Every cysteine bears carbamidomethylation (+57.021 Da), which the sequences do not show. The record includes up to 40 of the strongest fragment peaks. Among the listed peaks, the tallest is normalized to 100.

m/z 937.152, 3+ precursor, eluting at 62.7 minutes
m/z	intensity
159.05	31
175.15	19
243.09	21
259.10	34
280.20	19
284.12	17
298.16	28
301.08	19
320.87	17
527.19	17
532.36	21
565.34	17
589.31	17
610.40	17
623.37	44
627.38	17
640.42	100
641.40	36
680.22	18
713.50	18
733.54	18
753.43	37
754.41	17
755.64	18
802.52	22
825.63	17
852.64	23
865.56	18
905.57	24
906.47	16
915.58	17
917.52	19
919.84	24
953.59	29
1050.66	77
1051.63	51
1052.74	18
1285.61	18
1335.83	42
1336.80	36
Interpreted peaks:
159.05: immonium W
175.15: y1
259.10: y2-NH3
284.12: b2-NH3
301.08: b2
320.87: y6 2+
527.19: b4-NH3
627.38: b5-H2O
640.42: y6
641.40: y6 M+1
753.43: y7
754.41: y7 M+1
852.64: y8
905.57: b7
906.47: b7 M+1
953.59: y9
1050.66: y10
1051.63: y10 M+1
1335.83: y13
1336.80: y13 M+1
Match: WNQDTMEQKTVIPGMPTVIPPGLTR [fairly confident]
Modifications: none | Formula: C124H201N33O37S2 | Calculated monoisotopic mass: 2808.4303 Da | Intensity explained: 62% | Taxon: Mus musculus | Order not shown by the fragments: W1-N2, Q3-E7, Q8-I12, P13-M15, P20-T24

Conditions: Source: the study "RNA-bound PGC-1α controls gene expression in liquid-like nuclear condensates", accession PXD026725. The sample originates from Mus musculus. Protease: trypsin. Fragment masses are of low resolution, good to about 0.5 m/z.